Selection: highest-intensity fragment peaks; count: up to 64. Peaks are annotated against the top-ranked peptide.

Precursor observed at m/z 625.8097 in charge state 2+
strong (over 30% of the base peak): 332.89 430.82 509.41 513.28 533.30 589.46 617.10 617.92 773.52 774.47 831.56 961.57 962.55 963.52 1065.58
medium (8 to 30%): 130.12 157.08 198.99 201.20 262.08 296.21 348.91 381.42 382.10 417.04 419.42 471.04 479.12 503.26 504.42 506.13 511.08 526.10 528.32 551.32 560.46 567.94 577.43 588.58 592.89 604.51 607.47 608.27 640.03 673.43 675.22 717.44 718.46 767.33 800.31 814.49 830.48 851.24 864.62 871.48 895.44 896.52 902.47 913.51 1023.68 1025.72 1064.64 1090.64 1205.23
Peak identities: 773.52 (y7), 961.57 (y9 +GM), 1090.64 (y10 +E), 130.12 (y1-NH3), 262.08 (a2), 617.10 (p-H2O^2+), 774.47 (y7 13C)
Top hit: C[+57.0215]EGMTLGELLK
Estimated confidence: 0.90
PTMs: carbamidomethylation on C1
Bonds covered: 3 of 10
Taxon: Homo sapiens
Precursor neutral mass: 1249.605 Da
Order not shown by the fragments: G3-M4, T5-K11

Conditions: Sample: Homo sapiens. Recorded for this sample: strain: HEK293 Flp-In T-REx; material: centrosome-nucleus complexes; extract: streptavidin pull-down (BioID). Proteolysis: trypsin. Acquisition: CID on Orbitrap Fusion. Fragment m/z values are accurate only to about 0.5.